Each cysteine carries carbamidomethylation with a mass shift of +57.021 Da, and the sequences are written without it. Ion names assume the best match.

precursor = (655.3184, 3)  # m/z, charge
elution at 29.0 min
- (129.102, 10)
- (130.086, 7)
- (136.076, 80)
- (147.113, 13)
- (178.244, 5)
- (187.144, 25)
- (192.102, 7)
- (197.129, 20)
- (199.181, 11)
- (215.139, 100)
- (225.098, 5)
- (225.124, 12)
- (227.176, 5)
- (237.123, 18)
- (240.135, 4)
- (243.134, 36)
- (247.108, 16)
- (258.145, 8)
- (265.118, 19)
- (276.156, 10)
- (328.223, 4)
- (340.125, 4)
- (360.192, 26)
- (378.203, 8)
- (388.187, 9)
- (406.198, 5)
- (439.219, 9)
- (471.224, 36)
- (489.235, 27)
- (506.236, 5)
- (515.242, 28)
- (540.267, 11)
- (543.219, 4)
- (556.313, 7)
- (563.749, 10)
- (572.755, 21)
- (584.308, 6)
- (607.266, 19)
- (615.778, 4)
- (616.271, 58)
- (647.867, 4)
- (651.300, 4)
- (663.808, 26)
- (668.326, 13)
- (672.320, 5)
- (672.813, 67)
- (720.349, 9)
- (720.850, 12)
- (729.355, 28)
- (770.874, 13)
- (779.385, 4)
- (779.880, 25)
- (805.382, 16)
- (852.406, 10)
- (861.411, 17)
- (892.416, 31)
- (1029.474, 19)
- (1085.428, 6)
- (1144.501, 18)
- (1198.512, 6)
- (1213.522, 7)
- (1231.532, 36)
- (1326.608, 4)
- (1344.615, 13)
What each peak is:
* 129.102 = y1-H2O
* 130.086 = y1-NH3
* 136.076 = Imm-Y
* 147.113 = y1
* 199.181 = internal-II-CO
* 215.139 = a2
* 225.098 = internal-HS
* 225.124 = b2-H2O
* 227.176 = internal-II
* 237.123 = internal-YT-CO
* 243.134 = b2
* 247.108 = internal-YT-H2O
* 258.145 = y2-H2O
* 265.118 = internal-YT
* 276.156 = y2
* 328.223 = internal-TII
* 340.125 = internal-SN[Deamidated]H
* 378.203 = a3
* 388.187 = b3-H2O
* 406.198 = b3
* 439.219 = y3
* 489.235 = b4-H2O
* 506.236 = y8-H2O^2
* 515.242 = y8^2
* 540.267 = y4
* 563.749 = y9-H2O^2
* 572.755 = y9^2
* 607.266 = y10-H2O^2
* 616.271 = y10^2
* 651.300 = y5-NH3
* 663.808 = y11-H2O^2
* 668.326 = y5
* 672.813 = y11^2
* 720.349 = y12-H2O^2
* 720.850 = y12-H2O^2 M+1
* 729.355 = y12^2
* 770.874 = y13-H2O^2
* 779.880 = y13^2
* 805.382 = y6
* 852.406 = y14-H2O^2
* 861.411 = y14^2
* 892.416 = y7
* 1029.474 = y8
* 1144.501 = y9
* 1213.522 = y10-H2O
* 1231.532 = y10
* 1326.608 = y11-H2O
* 1344.615 = y11
Proposed peptide: ELYTIISN[Deamidated]HSHQTYEK
How sure: 0.99
Alternative assignments: none
Molecular formula: C87H130N22O30; Theoretical neutral mass: 1962.9323 Da; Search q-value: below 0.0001; Protein's organism: Prevotella intermedia; Observed mass: 1962.933 Da; Order not fixed by the main ion series: E1-L2

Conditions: Species: Prevotella intermedia ATCC 25611 = DSM 20706. Conditions of this sample: strain: ATCC 25611. Protein cleavage by trypsin. Spectra were recorded on Orbitrap Fusion Lumos using HCD fragmentation.